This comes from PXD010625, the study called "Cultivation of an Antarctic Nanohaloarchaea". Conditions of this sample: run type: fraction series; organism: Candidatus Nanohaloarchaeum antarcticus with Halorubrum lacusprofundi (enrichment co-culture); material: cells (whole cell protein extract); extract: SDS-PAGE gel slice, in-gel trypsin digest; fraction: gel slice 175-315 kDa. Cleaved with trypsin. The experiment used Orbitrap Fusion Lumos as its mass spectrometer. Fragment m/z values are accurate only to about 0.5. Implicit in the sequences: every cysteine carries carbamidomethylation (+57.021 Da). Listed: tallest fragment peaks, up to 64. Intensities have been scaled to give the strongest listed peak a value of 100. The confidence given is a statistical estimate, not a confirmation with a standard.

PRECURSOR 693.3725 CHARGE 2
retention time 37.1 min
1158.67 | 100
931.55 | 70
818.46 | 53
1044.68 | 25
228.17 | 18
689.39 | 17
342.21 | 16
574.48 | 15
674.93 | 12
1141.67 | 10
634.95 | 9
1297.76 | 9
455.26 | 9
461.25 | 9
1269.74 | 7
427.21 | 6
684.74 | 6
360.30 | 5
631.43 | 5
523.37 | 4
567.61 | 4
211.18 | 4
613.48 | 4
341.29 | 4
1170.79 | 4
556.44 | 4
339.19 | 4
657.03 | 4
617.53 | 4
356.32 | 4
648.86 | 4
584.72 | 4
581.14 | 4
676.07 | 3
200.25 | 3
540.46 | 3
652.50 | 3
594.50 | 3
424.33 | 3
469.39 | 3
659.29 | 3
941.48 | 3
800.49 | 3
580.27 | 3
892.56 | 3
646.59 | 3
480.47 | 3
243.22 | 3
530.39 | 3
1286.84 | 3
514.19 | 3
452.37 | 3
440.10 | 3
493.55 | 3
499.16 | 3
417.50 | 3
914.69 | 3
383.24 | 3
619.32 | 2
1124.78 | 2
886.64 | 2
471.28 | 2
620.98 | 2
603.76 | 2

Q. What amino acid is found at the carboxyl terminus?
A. Residue: arginine (R).

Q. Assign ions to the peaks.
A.
  360.30 y3 +GQR
  461.25 y4 +T
  574.48 y5 +L
  689.39 y6 +D
  818.46 y7 +E
  931.55 y8 +L
  1044.68 y9 +L
  1158.67 y10 +N
  1286.84 y11 +Q
  228.17 b2 +VQ
  342.21 b3 +N
  455.26 b4 +L
  556.44 y5-H2O
  800.49 y7-H2O
  1141.67 y10-NH3
  1269.74 y11-NH3
  634.95 y11-H2O^2
  211.18 b2-NH3
  200.25 a2
  540.46 a5

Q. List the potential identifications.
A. VQNLLEDLTGQR (confident, 99%)

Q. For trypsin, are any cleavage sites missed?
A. Missed cleavages: none.

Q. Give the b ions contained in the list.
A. b2, b3 and b4.

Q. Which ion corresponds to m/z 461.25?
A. Peak m/z 461.25 -> y4: the last 4 residues (TGQR), charge 1+.

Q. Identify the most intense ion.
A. Assignment for m/z 1158.67: y10, i.e. the last 10 residues (NLLEDLTGQR), charge 1+.